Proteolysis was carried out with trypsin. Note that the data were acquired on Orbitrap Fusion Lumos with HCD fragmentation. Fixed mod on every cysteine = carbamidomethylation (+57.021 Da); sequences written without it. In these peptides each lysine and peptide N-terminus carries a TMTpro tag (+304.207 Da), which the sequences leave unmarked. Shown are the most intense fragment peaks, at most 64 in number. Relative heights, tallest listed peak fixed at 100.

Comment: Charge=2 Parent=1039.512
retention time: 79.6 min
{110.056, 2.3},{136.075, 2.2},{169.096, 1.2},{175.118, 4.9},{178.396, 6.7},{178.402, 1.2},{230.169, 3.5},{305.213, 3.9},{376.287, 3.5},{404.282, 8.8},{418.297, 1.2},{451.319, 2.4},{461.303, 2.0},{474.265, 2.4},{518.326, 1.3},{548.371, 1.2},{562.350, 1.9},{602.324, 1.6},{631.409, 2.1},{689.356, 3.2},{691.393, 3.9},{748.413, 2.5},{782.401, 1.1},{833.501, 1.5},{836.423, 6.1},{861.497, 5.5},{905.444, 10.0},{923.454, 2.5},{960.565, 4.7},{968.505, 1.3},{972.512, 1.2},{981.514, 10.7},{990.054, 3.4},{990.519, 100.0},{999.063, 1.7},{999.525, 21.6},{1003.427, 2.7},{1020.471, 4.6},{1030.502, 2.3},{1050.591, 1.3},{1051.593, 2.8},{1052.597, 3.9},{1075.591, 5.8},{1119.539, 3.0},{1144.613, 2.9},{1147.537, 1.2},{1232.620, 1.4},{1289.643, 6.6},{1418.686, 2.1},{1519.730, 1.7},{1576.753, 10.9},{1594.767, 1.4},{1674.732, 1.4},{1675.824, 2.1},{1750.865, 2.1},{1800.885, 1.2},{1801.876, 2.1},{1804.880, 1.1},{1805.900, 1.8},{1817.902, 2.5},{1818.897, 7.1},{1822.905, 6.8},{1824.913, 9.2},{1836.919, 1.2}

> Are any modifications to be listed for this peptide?
Yes, this peptide has phosphorylation on S9.

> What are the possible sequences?
1. VGTEGLVDS(+79.97)FSQGLER - 0.99

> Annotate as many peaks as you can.
175.118  y(1)
305.213  intact tag
376.287  a(1)
404.282  b(1)
461.303  b(2)
474.265  y(4)
562.350  b(3)
602.324  y(5)
689.356  y(6)
691.393  b(4)
748.413  b(5)
833.501  a(6)
836.423  y(7)
861.497  b(6)
905.444  y(8)-H3PO4
960.565  b(7)
990.519  precursor-H3PO4++
1003.427  y(8)
1020.471  y(9)-H3PO4
1030.502  precursor-H2O++
1075.591  b(8)
1119.539  y(10)-H3PO4
1144.613  b(9)-H3PO4
1232.620  y(11)-H3PO4
1289.643  y(12)-H3PO4
1418.686  y(13)-H3PO4
1519.730  y(14)-H3PO4
1576.753  y(15)-H3PO4
1674.732  y(15)